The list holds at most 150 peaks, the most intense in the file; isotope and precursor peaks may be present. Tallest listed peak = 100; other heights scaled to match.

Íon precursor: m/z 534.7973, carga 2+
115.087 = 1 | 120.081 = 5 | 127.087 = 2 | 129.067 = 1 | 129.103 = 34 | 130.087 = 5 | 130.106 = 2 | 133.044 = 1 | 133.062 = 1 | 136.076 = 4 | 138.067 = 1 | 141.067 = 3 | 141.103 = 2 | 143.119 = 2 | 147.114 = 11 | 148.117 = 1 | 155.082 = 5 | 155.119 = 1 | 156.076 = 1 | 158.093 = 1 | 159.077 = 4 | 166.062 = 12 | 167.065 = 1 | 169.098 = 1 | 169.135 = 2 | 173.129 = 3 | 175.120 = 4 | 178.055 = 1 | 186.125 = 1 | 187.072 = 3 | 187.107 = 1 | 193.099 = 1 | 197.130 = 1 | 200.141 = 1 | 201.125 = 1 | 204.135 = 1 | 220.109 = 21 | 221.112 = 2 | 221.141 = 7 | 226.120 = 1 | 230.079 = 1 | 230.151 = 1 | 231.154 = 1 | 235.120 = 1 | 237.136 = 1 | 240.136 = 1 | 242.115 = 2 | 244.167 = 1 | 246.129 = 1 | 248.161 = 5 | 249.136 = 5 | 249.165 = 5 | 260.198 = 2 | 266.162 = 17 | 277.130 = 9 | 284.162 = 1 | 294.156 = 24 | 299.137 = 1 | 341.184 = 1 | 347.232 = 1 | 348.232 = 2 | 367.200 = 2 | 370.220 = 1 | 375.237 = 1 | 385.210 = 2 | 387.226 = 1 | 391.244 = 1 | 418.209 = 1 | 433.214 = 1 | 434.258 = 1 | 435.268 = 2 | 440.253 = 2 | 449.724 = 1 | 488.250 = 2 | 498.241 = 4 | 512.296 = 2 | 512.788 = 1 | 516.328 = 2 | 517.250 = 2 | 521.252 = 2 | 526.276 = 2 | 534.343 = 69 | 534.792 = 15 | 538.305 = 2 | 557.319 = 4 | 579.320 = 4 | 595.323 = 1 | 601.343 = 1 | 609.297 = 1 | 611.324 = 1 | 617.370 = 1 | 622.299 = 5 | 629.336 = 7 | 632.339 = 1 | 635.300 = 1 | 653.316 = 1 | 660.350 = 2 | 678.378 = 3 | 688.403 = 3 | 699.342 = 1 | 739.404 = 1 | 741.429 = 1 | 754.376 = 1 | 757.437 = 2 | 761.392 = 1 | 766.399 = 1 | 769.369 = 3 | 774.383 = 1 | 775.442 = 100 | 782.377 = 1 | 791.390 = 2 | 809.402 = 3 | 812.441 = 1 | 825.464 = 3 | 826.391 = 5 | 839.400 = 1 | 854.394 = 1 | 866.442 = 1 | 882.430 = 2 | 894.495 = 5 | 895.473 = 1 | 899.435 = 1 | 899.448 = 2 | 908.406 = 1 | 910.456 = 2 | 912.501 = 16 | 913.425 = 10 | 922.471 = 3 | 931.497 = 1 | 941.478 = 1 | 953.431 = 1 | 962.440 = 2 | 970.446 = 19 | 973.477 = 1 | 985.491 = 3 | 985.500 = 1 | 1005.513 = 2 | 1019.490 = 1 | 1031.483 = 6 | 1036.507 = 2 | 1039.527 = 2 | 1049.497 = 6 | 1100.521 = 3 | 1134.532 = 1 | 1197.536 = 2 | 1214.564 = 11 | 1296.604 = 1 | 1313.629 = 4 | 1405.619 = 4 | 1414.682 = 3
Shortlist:
  (cam)-VHPVSTMIK (confidence 0.85)
PTMs: carbamidomethylation on the N-terminus | Formula: C47H81N13O13S | Intensity explained: 39% | From protein: L-lactate dehydrogenase A chain (LDHA, P00338) | Residues: 270-278 | Protein's organism: Homo sapiens
Identified fragments: 129.103 = a(1) | 130.087 = y(1)-NH3 | 130.106 = a(1)+i | 147.114 = y(1) | 148.117 = y(1)+i | 169.098 = internal-VS-H2O | 169.135 = internal-PV-CO | 187.107 = internal-VS | 197.130 = internal-PV | 235.120 = internal-HP | 260.198 = y(2) | 266.162 = a(2) | 284.162 = internal-PVS | 294.156 = b(2) | 385.210 = internal-PVST | 391.244 = y(3) | 433.214 = internal-STMI | 579.320 = y(5) | 629.336 = internal-PVSTMI | 660.350 = b(6)-H2O | 757.437 = y(7)-H2O | 775.442 = y(7) | 791.390 = b(7)-H2O | 809.402 = b(7) | 894.495 = y(8)-H2O | 895.473 = y(8)-NH3 | 912.501 = y(8)

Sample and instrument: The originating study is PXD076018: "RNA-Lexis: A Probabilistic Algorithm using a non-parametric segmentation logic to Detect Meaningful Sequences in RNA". Organism: Homo sapiens. The peptides come from proteins digested with trypsin. The instrument in this experiment was Orbitrap Exploris 480. Fragment m/z values are singly charged equivalents where a charge could be assigned, and as recorded otherwise.